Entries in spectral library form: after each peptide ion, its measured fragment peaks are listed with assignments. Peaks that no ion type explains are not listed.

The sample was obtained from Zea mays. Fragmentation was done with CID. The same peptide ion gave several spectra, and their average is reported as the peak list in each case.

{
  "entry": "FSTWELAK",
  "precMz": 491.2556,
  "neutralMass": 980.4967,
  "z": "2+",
  "ms2": {"834.42": [100, "y7"],"817.42": [6, "y7-H2O M+1"],"816.42": [6, "y7-H2O"],"747.39": [69, "y6"],"646.35": [39, "y5"],"628.33": [5, "y5-H2O"],"504.20": [8, "int(STWE)"],"461.28": [6, "y4 M+1"],"460.27": [25, "y4"],"375.15": [4, "int(STW)"],"374.20": [4, "y6(2+)"],"365.19": [6, "y6-H2O(2+)"],"331.23": [10, "y3"],"316.12": [7, "int(WE)"],"288.13": [4, "int(TW)"],"218.15": [8, "y2"]}
}
Certainty: 99%